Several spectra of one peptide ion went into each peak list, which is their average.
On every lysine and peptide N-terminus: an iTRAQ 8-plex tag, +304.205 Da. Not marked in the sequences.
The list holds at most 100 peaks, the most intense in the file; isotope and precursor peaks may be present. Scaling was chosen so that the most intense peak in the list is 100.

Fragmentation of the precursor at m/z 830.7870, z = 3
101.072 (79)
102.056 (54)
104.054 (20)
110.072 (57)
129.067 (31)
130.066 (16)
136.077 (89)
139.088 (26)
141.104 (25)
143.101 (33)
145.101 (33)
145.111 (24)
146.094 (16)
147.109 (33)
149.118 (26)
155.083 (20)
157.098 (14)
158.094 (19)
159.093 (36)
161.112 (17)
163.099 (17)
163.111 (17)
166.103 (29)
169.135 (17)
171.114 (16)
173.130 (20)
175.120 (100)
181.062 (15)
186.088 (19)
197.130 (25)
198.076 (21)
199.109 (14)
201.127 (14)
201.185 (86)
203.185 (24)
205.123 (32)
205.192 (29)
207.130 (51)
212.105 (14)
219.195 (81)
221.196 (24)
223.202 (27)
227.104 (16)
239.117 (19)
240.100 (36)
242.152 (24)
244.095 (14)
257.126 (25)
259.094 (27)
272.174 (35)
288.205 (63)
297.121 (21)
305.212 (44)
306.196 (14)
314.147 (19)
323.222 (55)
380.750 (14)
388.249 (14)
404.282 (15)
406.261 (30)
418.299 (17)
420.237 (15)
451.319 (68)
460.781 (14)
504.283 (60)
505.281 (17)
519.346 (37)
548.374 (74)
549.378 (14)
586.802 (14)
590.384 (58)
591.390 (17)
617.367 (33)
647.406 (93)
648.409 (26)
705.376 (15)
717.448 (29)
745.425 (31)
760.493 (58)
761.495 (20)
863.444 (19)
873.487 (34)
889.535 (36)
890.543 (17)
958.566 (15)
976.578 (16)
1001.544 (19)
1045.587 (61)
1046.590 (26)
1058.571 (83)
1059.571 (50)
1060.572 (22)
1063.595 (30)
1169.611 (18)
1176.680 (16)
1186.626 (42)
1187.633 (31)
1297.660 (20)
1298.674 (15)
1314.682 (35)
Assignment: TLAGLESSIQQGQQQLSELR (prob. 0.99)
Chemical formula: C98[13C]7H180N31[15N]O37; Protein match: Murein hydrolase activator EnvC (envC, P37690); Location: 211-230; Species: Escherichia coli
Fragment annotation: 101.072 = Imm-Q | 102.056 = Imm-E | 158.094 = y1-NH3 | 175.120 = y1 | 242.152 = internal LAG | 288.205 = y2 | 305.212 = whole tag | 314.147 = internal QQG | 406.261 = b1 | 504.283 = y4 | 505.281 = y4 13C | 519.346 = b2 | 590.384 = b3 | 591.390 = b3 13C | 617.367 = y5 | 647.406 = b4 | 648.409 = b4 13C | 705.376 = y12-H2O(2+) | 745.425 = y6 | 760.493 = b5 | 761.495 = b5 13C | 873.487 = y7 | 889.535 = b6 | 890.543 = b6 13C | 958.566 = b7-H2O | 976.578 = b7 | 1001.544 = y8 | 1045.587 = b8-H2O | 1046.590 = b8-H2O 13C | 1058.571 = y9 | 1059.571 = y9 13C | 1060.572 = y9 13C2 | 1063.595 = b8 | 1169.611 = y10-NH3 | 1176.680 = b9 | 1186.626 = y10 | 1187.633 = y10 13C | 1297.660 = y11-NH3 | 1298.674 = y11-NH3 13C | 1314.682 = y11

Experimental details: Sample: Escherichia coli. Precursors were fragmented using HCD.